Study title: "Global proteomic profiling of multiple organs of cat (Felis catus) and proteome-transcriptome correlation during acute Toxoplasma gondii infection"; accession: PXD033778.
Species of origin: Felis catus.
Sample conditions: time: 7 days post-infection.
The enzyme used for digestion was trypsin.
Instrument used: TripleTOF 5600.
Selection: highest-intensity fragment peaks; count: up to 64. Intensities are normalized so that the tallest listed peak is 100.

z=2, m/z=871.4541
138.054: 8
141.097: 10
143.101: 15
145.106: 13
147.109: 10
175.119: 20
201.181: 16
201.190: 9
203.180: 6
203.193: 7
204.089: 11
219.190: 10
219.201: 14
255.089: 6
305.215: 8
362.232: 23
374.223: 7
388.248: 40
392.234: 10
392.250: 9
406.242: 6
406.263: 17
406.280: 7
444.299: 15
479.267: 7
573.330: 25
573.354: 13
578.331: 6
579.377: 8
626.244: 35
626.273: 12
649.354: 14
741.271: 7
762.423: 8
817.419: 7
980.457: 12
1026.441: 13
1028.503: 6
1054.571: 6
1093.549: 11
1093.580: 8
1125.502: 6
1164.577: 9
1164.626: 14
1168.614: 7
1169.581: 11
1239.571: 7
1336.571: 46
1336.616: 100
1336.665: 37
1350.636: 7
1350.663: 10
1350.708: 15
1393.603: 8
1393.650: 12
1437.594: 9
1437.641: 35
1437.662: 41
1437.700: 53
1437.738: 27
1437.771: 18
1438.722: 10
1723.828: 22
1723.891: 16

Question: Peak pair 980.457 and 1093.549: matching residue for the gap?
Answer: It works out to 113.092, which fits leucine or isoleucine (L/I) (residue mass 113.084).

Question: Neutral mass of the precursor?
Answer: Result 1740.894 Da; calc: (m/z − 1.00728) × 2.

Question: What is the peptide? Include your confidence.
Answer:
#1 [iTRAQ8plex]-SWALYEDEGVIR (very strong, 99%)

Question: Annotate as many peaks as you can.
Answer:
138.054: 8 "?"
141.097: 10 "?"
143.101: 15 "?"
145.106: 13 "?"
147.109: 10 "?"
175.119: 20 "y1"
201.181: 16 "?"
201.190: 9 "?"
203.180: 6 "?"
203.193: 7 "?"
204.089: 11 "?"
219.190: 10 "?"
219.201: 14 "?"
255.089: 6 "?"
305.215: 8 "cleaved tag"
362.232: 23 "?"
374.223: 7 "?"
388.248: 40 "?"
392.234: 10 "?"
392.250: 9 "b1"
406.242: 6 "?"
406.263: 17 "?"
406.280: 7 "?"
444.299: 15 "y4"
479.267: 7 "?"
573.330: 25 "y5"
573.354: 13 "?"
578.331: 6 "b2"
579.377: 8 "?"
626.244: 35 "?"
626.273: 12 "?"
649.354: 14 "b3"
741.271: 7 "?"
762.423: 8 "?"
817.419: 7 "y7"
980.457: 12 "y8"
1026.441: 13 "?"
1028.503: 6 "?"
1054.571: 6 "b6"
1093.549: 11 "y9"
1093.580: 8 "?"
1125.502: 6 "?"
1164.577: 9 "y10"
1164.626: 14 "?"
1168.614: 7 "?"
1169.581: 11 "b7"
1239.571: 7 "?"
1336.571: 46 "?"
1336.616: 100 "?"
1336.665: 37 "?"
1350.636: 7 "?"
1350.663: 10 "y11"
1350.708: 15 "?"
1393.603: 8 "?"
1393.650: 12 "?"
1437.594: 9 "?"
1437.641: 35 "?"
1437.662: 41 "?"
1437.700: 53 "?"
1437.738: 27 "?"
1437.771: 18 "?"
1438.722: 10 "?"
1723.828: 22 "?"
1723.891: 16 "?"

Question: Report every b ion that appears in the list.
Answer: b1, b2, b3, b6 and b7.

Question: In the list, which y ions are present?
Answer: y1, y4, y5, y7, y8, y9, y10 and y11.